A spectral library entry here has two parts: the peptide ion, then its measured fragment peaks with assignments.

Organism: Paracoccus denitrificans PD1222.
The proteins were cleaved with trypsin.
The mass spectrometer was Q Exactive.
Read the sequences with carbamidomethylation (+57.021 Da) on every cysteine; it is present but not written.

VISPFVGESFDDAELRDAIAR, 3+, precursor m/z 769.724
171.114 [2]
175.119 [16] y1
183.112 [2] int IS-H2O
185.093 [13] int SP
185.129 [4] int AI
185.165 [59] a2
200.140 [2]
201.123 [7] int IS
213.160 [36] b2
217.134 [28] int PF-CO
219.149 [6] int FV-CO
227.228 [2]
228.135 [2]
245.129 [37] int PF
246.157 [2] y2
247.144 [2] int FV
284.198 [6]
285.157 [4]
300.159 [2] int DAI
300.191 [12] b3
304.165 [2] int FVG
314.150 [6] int SPF-H2O
328.187 [2]
332.161 [24] int SPF
344.198 [10] int PFV
380.228 [2]
383.230 [4]
397.282 [2]
403.235 [5]
407.750 [5] y7++
430.278 [16] y4
431.229 [8] int SPFV
454.267 [7]
507.790 [18] y9++
530.297 [2]
545.306 [2] y5
565.304 [12] y10++
614.316 [2]
667.348 [2]
669.997 [9] y18+++
682.380 [2]
696.349 [5] y12++
699.006 [2] y19+++
699.342 [4] y19+++ M+1
739.866 [21] y13++
746.378 [2]
756.386 [2]
804.388 [6] y14++
814.497 [2] y7
832.898 [100] y15++
882.433 [52] y16++
886.493 [2]
955.965 [25] y17++
1004.494 [36] y18++
1014.571 [5] y9
1031.515 [7] b19++
1038.999 [2] y19-H2O++
1039.502 [4] y19-NH3++
1048.011 [36] y19++
1078.586 [4]
1104.559 [2] y20++
1129.610 [4] y10
1142.600 [9]
1144.604 [5]
Estimated probability: 99%

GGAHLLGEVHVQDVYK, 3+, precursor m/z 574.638
119.082 [25]
120.081 [21]
129.103 [100] y1-H2O
130.087 [68] y1-NH3
136.076 [92] Y immonium
141.066 [17]
147.113 [93] y1
159.077 [49] int GE-CO
175.119 [42]
185.165 [21]
187.072 [41] int GE
187.145 [17]
191.118 [16]
197.129 [55]
215.140 [29]
219.113 [18]
223.156 [16] int HL-CO
225.123 [32]
230.114 [41]
237.135 [28] int VH
251.150 [24] int HL
274.102 [19]
290.150 [23]
295.151 [57] a4
310.176 [52] y2
323.146 [59] b4
343.161 [25] int VQD
354.165 [24]
395.204 [49]
408.235 [38] a5
436.231 [63] b5
444.733 [33] y7++
486.257 [37] b10++
494.271 [17] y8++
512.943 [15] y13+++
513.278 [16] y13+++ M+1
527.755 [15]
549.315 [29] b6
551.295 [47]
552.297 [63]
564.794 [19]
579.287 [20]
584.298 [17]
587.298 [19] y10++
614.327 [48]
635.329 [16] y11-NH3++
643.843 [29] y11++
652.330 [36] y5
657.334 [77] b13++
662.328 [15]
663.331 [23]
675.345 [35]
679.352 [22]
680.354 [39]
700.381 [19] y12++
707.377 [15]
735.379 [38] b8
751.395 [72] y6
777.421 [24]
788.423 [20]
834.447 [43] b9
878.444 [17]
888.456 [29] y7
1054.511 [20]
Estimated probability: 99%